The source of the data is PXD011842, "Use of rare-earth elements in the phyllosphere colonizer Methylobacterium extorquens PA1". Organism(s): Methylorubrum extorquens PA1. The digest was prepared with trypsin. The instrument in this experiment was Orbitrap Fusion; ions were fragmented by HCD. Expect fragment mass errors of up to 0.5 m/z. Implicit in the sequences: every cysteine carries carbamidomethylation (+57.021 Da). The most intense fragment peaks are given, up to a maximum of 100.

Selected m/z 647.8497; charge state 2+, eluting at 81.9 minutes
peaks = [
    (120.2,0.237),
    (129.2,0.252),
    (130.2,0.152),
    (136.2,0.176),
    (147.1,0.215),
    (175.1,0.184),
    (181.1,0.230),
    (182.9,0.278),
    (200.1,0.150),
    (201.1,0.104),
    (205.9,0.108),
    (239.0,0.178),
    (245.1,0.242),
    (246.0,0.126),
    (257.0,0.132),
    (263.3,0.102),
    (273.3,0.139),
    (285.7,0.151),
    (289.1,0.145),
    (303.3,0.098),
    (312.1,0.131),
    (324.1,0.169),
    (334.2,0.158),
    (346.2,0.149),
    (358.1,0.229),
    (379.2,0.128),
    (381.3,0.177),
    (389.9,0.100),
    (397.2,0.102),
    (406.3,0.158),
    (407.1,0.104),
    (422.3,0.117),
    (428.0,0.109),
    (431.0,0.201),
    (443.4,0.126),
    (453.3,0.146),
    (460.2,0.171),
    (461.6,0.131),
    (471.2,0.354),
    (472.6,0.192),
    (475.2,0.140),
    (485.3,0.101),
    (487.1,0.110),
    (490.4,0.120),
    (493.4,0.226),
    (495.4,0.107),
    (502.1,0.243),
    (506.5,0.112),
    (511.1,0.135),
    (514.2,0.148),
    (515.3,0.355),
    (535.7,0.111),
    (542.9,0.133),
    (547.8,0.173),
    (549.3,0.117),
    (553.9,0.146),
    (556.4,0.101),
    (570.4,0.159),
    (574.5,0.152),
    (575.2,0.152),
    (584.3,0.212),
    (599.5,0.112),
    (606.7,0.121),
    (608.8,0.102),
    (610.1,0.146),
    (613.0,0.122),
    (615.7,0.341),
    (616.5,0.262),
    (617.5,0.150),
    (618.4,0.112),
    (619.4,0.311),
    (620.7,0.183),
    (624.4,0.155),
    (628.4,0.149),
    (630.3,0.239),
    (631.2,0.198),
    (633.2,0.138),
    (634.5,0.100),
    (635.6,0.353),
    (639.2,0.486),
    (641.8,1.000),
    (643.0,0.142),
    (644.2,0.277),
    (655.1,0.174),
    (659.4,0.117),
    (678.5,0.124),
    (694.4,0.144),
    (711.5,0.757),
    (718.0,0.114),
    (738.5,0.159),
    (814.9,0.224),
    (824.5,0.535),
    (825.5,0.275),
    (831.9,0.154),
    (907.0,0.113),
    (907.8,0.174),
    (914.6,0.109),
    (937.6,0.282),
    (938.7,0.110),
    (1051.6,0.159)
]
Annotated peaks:
- 147.1: y1
- 346.2: y3
- 493.4: y4
- 624.4: y5
- 711.5: y6
- 824.5: y7
- 937.6: y8
- 245.1: b2
- 358.1: b3
- 471.2: b4
- 584.3: b5
- 475.2: y4-H2O
- 453.3: b4-H2O
- 639.2: parent-H2O 2+
- 825.5: y7 13C
- 938.7: y8 13C
Proposed sequence: M(+15.99)PLLLSMFAQK
Reliability: 0.99
Alternatives: none close
Monoisotopic mass: 1293.6825 Da; Mass error: +1.8 ppm; Matched intensity: 24%; Cleavages seen: 8 of 10; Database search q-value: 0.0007; Order not fixed by the main ion series: M1-P2, A9-Q10